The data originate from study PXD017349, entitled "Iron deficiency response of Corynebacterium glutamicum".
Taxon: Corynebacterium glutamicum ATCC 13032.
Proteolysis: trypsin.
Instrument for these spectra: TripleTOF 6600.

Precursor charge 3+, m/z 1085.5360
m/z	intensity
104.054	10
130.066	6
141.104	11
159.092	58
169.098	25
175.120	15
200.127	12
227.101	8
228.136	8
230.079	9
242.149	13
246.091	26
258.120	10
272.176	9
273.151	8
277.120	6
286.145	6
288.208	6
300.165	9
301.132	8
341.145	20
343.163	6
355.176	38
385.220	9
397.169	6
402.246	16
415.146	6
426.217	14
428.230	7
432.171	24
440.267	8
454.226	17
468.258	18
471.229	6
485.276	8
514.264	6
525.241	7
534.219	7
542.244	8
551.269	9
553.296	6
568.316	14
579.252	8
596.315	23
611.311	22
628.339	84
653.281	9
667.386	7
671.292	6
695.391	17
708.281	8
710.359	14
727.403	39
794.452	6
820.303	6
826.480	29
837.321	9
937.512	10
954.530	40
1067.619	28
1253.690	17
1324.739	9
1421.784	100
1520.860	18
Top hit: MNWFEEAQDNLADAVVPAWLQVVPENLR (confident, 99%)
Formula: C147H220N38O44S
Theoretical neutral mass: 3253.5866 Da
Precursor error: -0.1 ppm
Intensity explained: 76%
Bonds covered: 16 of 27
From protein: Small ribosomal subunit protein uS4 (rpsD, Q8NSV4)
Organism: Corynebacterium glutamicum
Observed mass: 3253.586 Da
Order not shown by the fragments: M1-N2, F4-E5, A7-V15, P24-E25
Peak labels:
104.054	10	imm. M
130.066	6	unassigned
141.104	11	internal-PA-CO
159.092	58	imm. W
169.098	25	internal-PA
175.120	15	y1
200.127	12	unassigned
227.101	8	internal-PE
228.136	8	internal-NL
230.079	9	internal-DN
242.149	13	internal-LQ
246.091	26	b2
258.120	10	unassigned
272.176	9	unassigned
273.151	8	unassigned
277.120	6	internal-FE
286.145	6	unassigned
288.208	6	y2
300.165	9	unassigned
301.132	8	unassigned
341.145	20	internal-PEN
343.163	6	internal-DNL
355.176	38	internal-PAW
385.220	9	y3-NH3
397.169	6	unassigned
402.246	16	y3
415.146	6	b3-NH3
426.217	14	unassigned
428.230	7	internal-WLQ
432.171	24	b3
440.267	8	unassigned
454.226	17	unassigned
468.258	18	internal-PAWL
471.229	6	unassigned
485.276	8	unassigned
514.264	6	y4-NH3
525.241	7	unassigned
534.219	7	unassigned
542.244	8	unassigned
551.269	9	unassigned
553.296	6	unassigned
568.316	14	unassigned
579.252	8	unassigned
596.315	23	unassigned
611.311	22	y5-NH3
628.339	84	y5
653.281	9	unassigned
667.386	7	unassigned
671.292	6	unassigned
695.391	17	internal-PAWLQV
708.281	8	b5
710.359	14	unassigned
727.403	39	y6
794.452	6	unassigned
820.303	6	b6-NH3
826.480	29	y7
837.321	9	b6
937.512	10	y8-NH3
954.530	40	y8
1067.619	28	y9
1253.690	17	y10
1324.739	9	y11
1421.784	100	y12
1520.860	18	y13